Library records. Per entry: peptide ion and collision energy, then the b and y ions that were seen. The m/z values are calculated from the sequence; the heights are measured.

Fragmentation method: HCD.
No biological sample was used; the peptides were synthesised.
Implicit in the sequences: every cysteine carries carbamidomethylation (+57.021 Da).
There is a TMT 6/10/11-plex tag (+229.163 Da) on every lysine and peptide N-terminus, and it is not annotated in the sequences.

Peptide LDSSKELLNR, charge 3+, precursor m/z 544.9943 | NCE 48
```text
* (175.12 100%) [y1]
* (289.16 16%) [y2]
* (343.25 22%) [b1]
* (402.25 10%) [y3]
* (458.28 41%) [b2]
* (495.31 32%) [b5(2+)]
* (501.32 1%) [y6(2+)]
* (515.33 23%) [y4]
* (544.83 2%) [y7(2+)]
* (545.31 15%) [b3]
* (559.83 43%) [b6(2+)]
* (588.35 11%) [y8(2+)]
* (616.37 7%) [b7(2+)]
* (632.35 8%) [b4]
* (644.37 6%) [y5]
* (645.86 2%) [y9(2+)]
* (729.93 2%) [b9(2+)]
* (1290.72 1%) [y9]
```

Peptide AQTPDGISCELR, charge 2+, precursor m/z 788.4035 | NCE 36
```text
* (175.12 35%) [y1]
* (288.20 39%) [y2]
* (301.21 36%) [b1]
* (417.25 2%) [y3]
* (429.27 43%) [b2]
* (530.31 37%) [b3]
* (577.28 2%) [y4]
* (664.31 6%) [y5]
* (742.39 49%) [b5]
* (799.41 18%) [b6]
* (834.41 100%) [y7]
* (912.50 15%) [b7]
* (949.44 2%) [y8]
* (999.53 6%) [b8]
* (1046.49 45%) [y9]
* (1147.54 16%) [y10]
* (1159.56 5%) [b9]
* (1275.60 13%) [y11]
* (1288.60 18%) [b10]
* (1401.69 10%) [b11]
```

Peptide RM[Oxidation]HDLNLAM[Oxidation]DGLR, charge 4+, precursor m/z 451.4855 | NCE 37
```text
* (175.12 18%) [y1]
* (262.47 4%) [b4(3+)]
* (288.20 2%) [y2]
* (335.69 2%) [b3(2+)]
* (338.18 4%) [b6(3+)]
* (345.22 41%) [y3]
* (386.27 1%) [b1]
* (393.20 30%) [b4(2+)]
* (449.74 11%) [b5(2+)]
* (460.25 20%) [y4]
* (506.76 100%) [b6(2+)]
* (563.31 13%) [b7(2+)]
* (598.82 4%) [b8(2+)]
* (607.29 16%) [y5]
* (678.32 3%) [y6]
* (1012.52 2%) [b6]
```

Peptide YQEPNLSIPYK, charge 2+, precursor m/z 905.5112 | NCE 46
```text
* (376.28 67%) [y1]
* (393.23 100%) [b1]
* (521.29 91%) [b2]
* (539.34 25%) [y2]
* (636.39 99%) [y3]
* (650.33 78%) [b3]
* (747.39 8%) [b4]
* (749.48 6%) [y4]
* (836.51 4%) [y5]
* (861.43 42%) [b5]
* (949.59 1%) [y6]
* (974.51 15%) [b6]
* (1061.55 13%) [b7]
* (1160.69 1%) [y8]
```

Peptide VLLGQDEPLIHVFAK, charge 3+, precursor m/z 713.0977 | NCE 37
```text
* (329.24 12%) [b1]
* (376.28 20%) [y1]
* (415.76 22%) [y5(2+)]
* (442.32 16%) [b2]
* (447.31 28%) [y2]
* (472.30 3%) [y6(2+)]
* (555.41 24%) [b3]
* (577.37 8%) [y8(2+)]
* (594.38 100%) [y3]
* (612.43 9%) [b4]
* (641.89 2%) [y9(2+)]
* (693.45 58%) [y4]
* (722.92 17%) [b11(2+)]
* (740.49 15%) [b5]
* (772.46 5%) [b12(2+)]
* (791.94 2%) [y12(2+)]
* (830.51 39%) [y5]
* (845.99 2%) [b13(2+)]
* (848.49 1%) [y13(2+)]
* (855.51 35%) [b6]
* (905.03 2%) [y14(2+)]
* (943.59 7%) [y6]
* (984.56 60%) [b7]
* (1056.68 2%) [y7]
* (1081.61 5%) [b8]
* (1153.73 3%) [y8]
* (1194.69 29%) [b9]
* (1307.78 21%) [b10]
```

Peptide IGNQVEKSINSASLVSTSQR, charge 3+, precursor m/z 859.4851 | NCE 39
```text
* (175.12 100%) [y1]
* (303.18 14%) [y2]
* (343.25 100%) [b1]
* (390.21 14%) [y3]
* (400.28 29%) [b2]
* (491.26 14%) [y4]
* (514.32 29%) [b3]
* (578.29 57%) [y5]
* (614.38 79%) [b7(2+)]
* (642.38 50%) [b4]
* (657.89 79%) [b8(2+)]
* (677.36 21%) [y6]
* (714.43 64%) [b9(2+)]
* (741.45 29%) [b5]
* (771.46 50%) [b10(2+)]
* (790.44 21%) [y7]
* (814.97 36%) [b11(2+)]
* (850.49 36%) [b12(2+)]
* (853.98 36%) [y14(2+)]
* (870.49 29%) [b6]
* (877.47 36%) [y8]
* (894.01 64%) [b13(2+)]
* (918.50 14%) [y15(2+)]
* (948.51 21%) [y9]
* (950.55 29%) [b14(2+)]
* (968.04 14%) [y16(2+)]
* (1000.08 14%) [b15(2+)]
* (1035.54 36%) [y10]
* (1117.60 21%) [y19(2+)]
* (1149.59 43%) [y11]
* (1201.67 29%) [b19(2+)]
* (1262.67 14%) [y12]
* (1349.70 21%) [y13]
```

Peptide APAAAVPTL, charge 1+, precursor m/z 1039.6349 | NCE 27
```text
* (301.21 9%) [b1]
* (330.20 3%) [y3]
* (469.30 4%) [b3]
* (540.33 9%) [b4]
* (611.37 34%) [b5]
* (710.44 100%) [b6]
* (739.43 7%) [y8]
* (908.54 3%) [b8]
```

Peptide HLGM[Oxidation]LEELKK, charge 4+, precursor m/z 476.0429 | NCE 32
```text
* (184.12 3%) [b1(2+)]
* (240.66 9%) [b2(2+)]
* (269.17 49%) [b3(2+)]
* (342.69 70%) [b4(2+)]
* (367.23 43%) [b1]
* (367.27 15%) [y2(2+)]
* (376.28 13%) [y1]
* (399.23 9%) [b5(2+)]
* (423.81 28%) [y3(2+)]
* (463.75 5%) [b6(2+)]
* (480.31 11%) [b2]
* (488.33 83%) [y4(2+)]
* (537.33 28%) [b3]
* (552.86 100%) [y5(2+)]
* (609.40 72%) [y6(2+)]
* (682.91 6%) [y7(2+)]
* (684.37 14%) [b4]
* (711.43 5%) [y8(2+)]
* (797.45 2%) [b5]
```

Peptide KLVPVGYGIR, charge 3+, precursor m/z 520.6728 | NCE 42
```text
* (175.12 53%) [y1]
* (288.20 3%) [y2]
* (294.22 100%) [b1(2+)]
* (345.22 7%) [y3]
* (350.76 99%) [b2(2+)]
* (400.29 78%) [b3(2+)]
* (448.82 4%) [b4(2+)]
* (498.35 11%) [b5(2+)]
* (508.29 4%) [y4]
* (526.87 25%) [b6(2+)]
* (565.31 25%) [y5]
* (587.43 23%) [b1]
* (608.40 4%) [b7(2+)]
* (636.91 6%) [b8(2+)]
* (664.38 13%) [y6]
* (700.51 12%) [b2]
* (761.43 72%) [y7]
* (799.58 11%) [b3]
* (860.50 8%) [y8]
* (973.58 9%) [y9]
```

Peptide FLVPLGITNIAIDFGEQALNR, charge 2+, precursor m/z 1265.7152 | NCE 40
```text
* (175.12 12%) [y1]
* (289.16 2%) [y2]
* (377.24 85%) [b1]
* (402.25 2%) [y3]
* (490.32 100%) [b2]
* (589.39 46%) [b3]
* (601.34 12%) [y5]
* (686.44 2%) [b4]
* (730.38 2%) [y6]
* (787.41 5%) [y7]
* (799.53 4%) [b5]
* (856.55 5%) [b6]
* (934.47 55%) [y8]
* (969.63 2%) [b7]
* (1049.50 7%) [y9]
* (1162.59 4%) [y10]
* (1184.72 3%) [b9]
* (1233.62 10%) [y11]
* (1346.71 3%) [y12]
* (1460.75 3%) [y13]
* (1561.80 5%) [y14]
* (1674.88 2%) [y15]
* (1731.90 5%) [y16]
* (1942.04 19%) [y18]
```

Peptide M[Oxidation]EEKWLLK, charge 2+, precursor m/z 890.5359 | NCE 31
```text
* (376.28 100%) [y1]
* (377.21 11%) [b1]
* (489.36 46%) [y2]
* (573.39 39%) [y5(2+)]
* (602.44 30%) [y3]
* (635.29 13%) [b3]
* (637.92 33%) [y6(2+)]
* (646.36 13%) [b6(2+)]
* (702.44 22%) [y7(2+)]
* (702.90 26%) [b7(2+)]
* (788.52 35%) [y4]
* (992.55 17%) [b4]
* (1145.78 26%) [y5]
* (1178.63 15%) [b5]
* (1274.82 13%) [y6]
* (1291.71 22%) [b6]
* (1403.87 15%) [y7]
* (1404.80 30%) [b7]
```